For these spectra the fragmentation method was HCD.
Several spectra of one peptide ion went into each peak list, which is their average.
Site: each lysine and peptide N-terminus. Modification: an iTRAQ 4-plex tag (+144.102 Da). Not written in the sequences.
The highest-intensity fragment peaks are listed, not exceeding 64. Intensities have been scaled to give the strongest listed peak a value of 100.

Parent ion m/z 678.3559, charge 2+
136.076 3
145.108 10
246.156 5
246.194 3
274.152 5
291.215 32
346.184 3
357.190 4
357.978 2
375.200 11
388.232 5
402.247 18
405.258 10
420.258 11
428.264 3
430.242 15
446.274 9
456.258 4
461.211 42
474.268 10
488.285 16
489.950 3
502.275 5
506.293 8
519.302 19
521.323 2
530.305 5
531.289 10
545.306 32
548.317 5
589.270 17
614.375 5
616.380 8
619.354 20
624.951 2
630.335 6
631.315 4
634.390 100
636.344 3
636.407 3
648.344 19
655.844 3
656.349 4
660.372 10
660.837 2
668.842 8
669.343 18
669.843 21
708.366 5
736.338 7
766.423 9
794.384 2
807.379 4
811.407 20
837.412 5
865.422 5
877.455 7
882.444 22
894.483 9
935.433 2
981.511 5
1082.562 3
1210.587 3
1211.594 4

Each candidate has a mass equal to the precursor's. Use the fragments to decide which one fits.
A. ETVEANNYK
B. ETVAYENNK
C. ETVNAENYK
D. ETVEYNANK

Selected: B, ETVAYENNK.

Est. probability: 99%
Peak assignments: {"y1": 291.215, "y2": 405.258, "y3": 519.302, "y4": 648.344, "y5": 811.407, "y6": 882.444, "y7": 981.511, "y8": 1082.562, "b1": 274.152, "b2": 375.200, "b3": 474.268, "b4": 545.306, "b5": 708.366, "b6": 837.412, "y2-17": 388.232, "y3-17": 502.275, "y4-18": 630.335, "y4-17": 631.315, "y5-17": 794.384, "y6-17": 865.422, "b2-18": 357.190, "b3-18": 456.258, "a1": 246.156, "a3": 446.274, "p-17(2+)": 669.843, "imm Y": 136.076, "intact tag": 145.108}